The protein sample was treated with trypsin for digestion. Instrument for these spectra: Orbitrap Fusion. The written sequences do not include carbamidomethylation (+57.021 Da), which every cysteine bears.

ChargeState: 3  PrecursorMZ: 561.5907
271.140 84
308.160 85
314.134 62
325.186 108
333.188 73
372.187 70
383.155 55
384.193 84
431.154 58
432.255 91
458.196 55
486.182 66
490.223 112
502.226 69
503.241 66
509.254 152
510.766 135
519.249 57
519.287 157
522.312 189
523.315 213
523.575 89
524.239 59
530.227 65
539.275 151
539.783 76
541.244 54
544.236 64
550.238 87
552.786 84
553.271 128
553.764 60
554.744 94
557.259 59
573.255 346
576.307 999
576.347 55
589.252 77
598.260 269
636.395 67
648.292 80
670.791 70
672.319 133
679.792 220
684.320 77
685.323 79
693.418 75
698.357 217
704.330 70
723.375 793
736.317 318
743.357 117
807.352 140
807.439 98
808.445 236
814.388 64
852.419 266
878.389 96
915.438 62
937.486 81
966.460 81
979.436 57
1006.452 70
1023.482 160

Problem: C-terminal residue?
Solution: It is arginine (R).

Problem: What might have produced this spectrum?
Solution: NPIYSETAAYGHM[Oxidation]GR
Certainty: very strong, 99%

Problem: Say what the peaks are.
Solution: b3-NH3 at 308.16 | b3 at 325.19 | y9 2+ at 490.22 | y5-CH4SO at 509.25 | y14 3+ at 523.58 | y10 2+ at 554.74 | y5 at 573.26 | y11-H2O 2+ at 589.25 | y11 2+ at 598.26 | y12-H2O 2+ at 670.79 | y6-CH4SO at 672.32 | y12 2+ at 679.79 | y6 at 736.32 | y7-CH4SO at 743.36 | y7 at 807.35 | y8-CH4SO at 814.39 | y8 at 878.39 | y9-CH4SO at 915.44 | y9 at 979.44
Probably mixed in: VGNEFGSVTGR, charge 2, m/z 561.78; its peaks: b3 at 271.14 | y3 at 333.19 | y4 at 432.26 | y5 at 519.29 | y6 at 576.31 | y7 at 723.38 | y8 at 852.42 | y9 at 966.46 | y10 at 1023.48